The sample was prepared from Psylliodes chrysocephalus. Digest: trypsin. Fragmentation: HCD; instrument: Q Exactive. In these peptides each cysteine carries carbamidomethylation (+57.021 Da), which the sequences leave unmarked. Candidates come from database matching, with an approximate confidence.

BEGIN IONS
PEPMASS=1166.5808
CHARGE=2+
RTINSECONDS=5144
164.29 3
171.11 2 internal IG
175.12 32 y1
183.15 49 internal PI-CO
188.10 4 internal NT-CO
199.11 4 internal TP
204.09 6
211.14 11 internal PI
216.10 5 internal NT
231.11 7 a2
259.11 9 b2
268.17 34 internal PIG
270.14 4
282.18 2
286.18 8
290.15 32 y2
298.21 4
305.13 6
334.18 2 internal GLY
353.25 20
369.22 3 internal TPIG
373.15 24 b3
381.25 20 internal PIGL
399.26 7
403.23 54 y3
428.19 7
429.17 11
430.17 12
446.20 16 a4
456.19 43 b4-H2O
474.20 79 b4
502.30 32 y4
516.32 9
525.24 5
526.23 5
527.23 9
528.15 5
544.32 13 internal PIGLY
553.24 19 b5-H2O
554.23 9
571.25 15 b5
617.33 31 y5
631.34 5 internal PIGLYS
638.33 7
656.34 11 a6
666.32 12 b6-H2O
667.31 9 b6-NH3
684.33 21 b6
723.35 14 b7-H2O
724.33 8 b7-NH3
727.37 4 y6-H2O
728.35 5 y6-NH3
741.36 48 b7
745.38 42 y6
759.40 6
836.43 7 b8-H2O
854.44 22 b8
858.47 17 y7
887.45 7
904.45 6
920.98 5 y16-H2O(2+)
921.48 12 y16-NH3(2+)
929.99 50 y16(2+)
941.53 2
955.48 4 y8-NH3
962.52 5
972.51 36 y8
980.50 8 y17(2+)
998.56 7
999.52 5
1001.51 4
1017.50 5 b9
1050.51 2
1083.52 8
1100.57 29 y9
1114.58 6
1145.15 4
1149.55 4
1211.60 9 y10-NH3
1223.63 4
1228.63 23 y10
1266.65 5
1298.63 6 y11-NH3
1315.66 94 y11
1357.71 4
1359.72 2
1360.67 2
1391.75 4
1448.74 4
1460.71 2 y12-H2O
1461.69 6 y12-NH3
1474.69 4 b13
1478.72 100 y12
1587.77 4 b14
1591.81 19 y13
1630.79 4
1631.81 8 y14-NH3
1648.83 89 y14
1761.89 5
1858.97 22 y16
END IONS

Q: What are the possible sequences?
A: [-17.0265]-QFNTPIGLYSQQNIQDVLDR
P(correct): 99%
Competing matches: -

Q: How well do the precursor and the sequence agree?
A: The expected m/z is 1166.5820, making the error -1.1 ppm.

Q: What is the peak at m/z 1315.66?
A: Peak m/z 1315.66 -> y11: the last 11 residues (SQQNIQDVLDR), charge 1+.

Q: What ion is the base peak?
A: The ion y12 accounts for m/z 1478.72: the last 12 residues (YSQQNIQDVLDR), charge 1+.

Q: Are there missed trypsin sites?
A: It has none.